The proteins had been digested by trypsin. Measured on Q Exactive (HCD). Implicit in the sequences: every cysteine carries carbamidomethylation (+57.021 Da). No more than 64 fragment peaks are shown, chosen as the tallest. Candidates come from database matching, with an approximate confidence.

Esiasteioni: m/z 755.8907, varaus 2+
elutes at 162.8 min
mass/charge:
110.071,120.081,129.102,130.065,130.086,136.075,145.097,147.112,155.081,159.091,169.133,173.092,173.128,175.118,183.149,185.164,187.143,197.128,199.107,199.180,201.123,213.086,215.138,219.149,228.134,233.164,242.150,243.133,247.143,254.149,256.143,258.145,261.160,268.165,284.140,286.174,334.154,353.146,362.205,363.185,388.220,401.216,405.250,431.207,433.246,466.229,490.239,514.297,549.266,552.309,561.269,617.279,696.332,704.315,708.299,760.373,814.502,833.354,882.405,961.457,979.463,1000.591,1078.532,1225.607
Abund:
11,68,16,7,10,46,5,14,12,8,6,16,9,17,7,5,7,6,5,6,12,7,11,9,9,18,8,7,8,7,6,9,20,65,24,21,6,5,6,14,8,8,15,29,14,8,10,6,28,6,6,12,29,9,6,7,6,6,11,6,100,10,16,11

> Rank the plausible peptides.
ATIFVPWFWSEK 0.99

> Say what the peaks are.
* 120.081 = immonium F
* 129.102 = y1-H2O
* 130.086 = y1-NH3
* 145.097 = a2
* 147.112 = y1
* 155.081 = b2-H2O
* 159.091 = immonium W
* 169.133 = int VP-CO
* 173.092 = b2
* 187.143 = int TI-CO
* 197.128 = int VP
* 215.138 = int TI
* 219.149 = int FV-CO
* 233.164 = int IF-CO
* 247.143 = int FV
* 256.143 = int PW-CO
* 258.145 = y2-H2O
* 261.160 = int IF
* 268.165 = b3-H2O
* 284.140 = int PW
* 286.174 = b3
* 334.154 = int WF
* 362.205 = int TIF
* 363.185 = y3
* 405.250 = a4
* 431.207 = int PWF
* 433.246 = b4
* 490.239 = y7++
* 514.297 = b5-H2O
* 549.266 = y4
* 696.332 = y5
* 704.315 = int PWFWS
* 833.354 = int PWFWSE
* 882.405 = y6
* 961.457 = y7-H2O
* 979.463 = y7
* 1078.532 = y8
* 1225.607 = y9

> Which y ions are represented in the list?
y1, y3, y4, y5, y6, y7, y8 and y9.

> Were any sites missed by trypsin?
No missed cleavages.